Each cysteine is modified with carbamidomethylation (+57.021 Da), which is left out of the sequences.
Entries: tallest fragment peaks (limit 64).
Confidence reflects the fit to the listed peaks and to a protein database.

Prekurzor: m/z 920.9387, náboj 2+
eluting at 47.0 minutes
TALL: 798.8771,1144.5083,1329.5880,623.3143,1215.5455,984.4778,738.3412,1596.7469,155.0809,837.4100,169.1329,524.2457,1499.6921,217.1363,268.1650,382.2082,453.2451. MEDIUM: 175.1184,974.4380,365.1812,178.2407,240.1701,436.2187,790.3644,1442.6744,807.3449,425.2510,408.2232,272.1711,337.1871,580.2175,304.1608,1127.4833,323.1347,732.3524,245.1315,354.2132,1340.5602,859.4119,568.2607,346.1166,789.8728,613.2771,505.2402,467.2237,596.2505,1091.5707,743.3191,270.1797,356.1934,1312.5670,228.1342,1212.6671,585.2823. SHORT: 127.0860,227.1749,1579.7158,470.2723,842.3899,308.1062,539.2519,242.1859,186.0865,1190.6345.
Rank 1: LMPGLNACFVDVGYER 0.99
Molecular formula: C81H125N21O24S2 | Monoisotopic mass: 1839.8648 Da | Precursor error: -1.0 ppm | Backbone bonds with an ion: 14 of 15 | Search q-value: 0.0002 | Precursor neutral mass: 1839.863 Da | Residues whose order the peaks leave open: L1-M2
Labelled peaks:
y14^2+ 798.8771
y9 1144.5083
y11 1329.5880
y5 623.3143
y10 1215.5455
y8 984.4778
y6 738.3412
y14 1596.7469
PG internal 155.0809
y7 837.4100
y4 524.2457
y13 1499.6921
a2 217.1363
PGL internal 268.1650
PGLN internal 382.2082
PGLNA internal 453.2451
y1 175.1184
y14-NH3^2+ 790.3644
y12 1442.6744
y2 304.1608
y9-NH3 1127.4833
b2 245.1315
NAC internal 346.1166
y14-H2O^2+ 789.8728
PGLNAC internal 613.2771
y3 467.2237
GLNA internal 356.1934
y11-NH3 1312.5670
LN internal 228.1342
PG-CO internal 127.0860
y14-NH3 1579.7158
CF internal 308.1062
NA internal 186.0865

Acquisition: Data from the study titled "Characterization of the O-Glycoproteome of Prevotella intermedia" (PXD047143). Species sampled: Prevotella intermedia ATCC 25611 = DSM 20706. The sample: strain: ATCC 25611. Digest: trypsin. Fragmentation was carried out by HCD, with Orbitrap Fusion Lumos as the instrument.